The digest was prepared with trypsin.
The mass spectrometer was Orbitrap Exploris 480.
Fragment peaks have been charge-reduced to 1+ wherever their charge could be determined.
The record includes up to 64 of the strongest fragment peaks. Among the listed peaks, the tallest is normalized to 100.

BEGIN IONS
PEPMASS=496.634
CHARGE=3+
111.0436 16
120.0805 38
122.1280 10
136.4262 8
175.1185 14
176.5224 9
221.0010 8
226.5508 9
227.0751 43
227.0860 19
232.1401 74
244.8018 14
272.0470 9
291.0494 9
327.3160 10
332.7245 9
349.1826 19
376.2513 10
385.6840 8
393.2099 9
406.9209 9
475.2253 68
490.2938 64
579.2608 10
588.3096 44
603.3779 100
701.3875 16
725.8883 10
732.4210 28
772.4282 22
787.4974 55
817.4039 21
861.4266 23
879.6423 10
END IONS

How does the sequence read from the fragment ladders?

The precursor m/z of 496.634 at charge 3+ translates to a neutral mass of 1486.880 Da.

y ladder (C-terminus first), start = water + proton (19.018):
y1 175.1185: +156.1007 = R
y2 232.1401: +57.0216 = G
y(n) 475.2253: +243.0852 = maybe D + Q, or E + N, or G + W; order not shown
y(n) 588.3096: +113.0843 = L/I
y(n) 701.3875: +113.0779 = L/I
y(n) 772.4282: +71.0407 = A
Remainder from the last y ion to MH+: 715.46 = an unresolved gap

In the b series, reading runs from the N-terminus and begins at a proton (1.007):
b1 376.2513: +375.2440 = A with the terminal +304.21
b2 490.2938: +114.0425 = N
b3 603.3779: +113.0841 = L/I
b5 787.4974: +184.1195 = maybe A + L/I; order not shown

Across the two ladders, b 603.3779 to the complement of y 772.4282: 113.09 = L/I

Reading, N- to C-terminus: (tmtpro)-ANLLALL(243.0852 Da)GR (unresolved stretches are given as masses). L is written for L/I.

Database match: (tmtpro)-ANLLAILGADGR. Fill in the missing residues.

243.0852: GAD, 243.086 by calculation
The peptide's calculated mass is 1486.879 Da.

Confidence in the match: almost certain, 99%
Assigned peaks:
mz,ion
603.3779,b3
232.1401,y2
475.2253,y5
490.2938,b2
787.4974,b5
588.3096,y6
772.4282,y8
701.3875,y7
175.1185,y1
376.2513,b1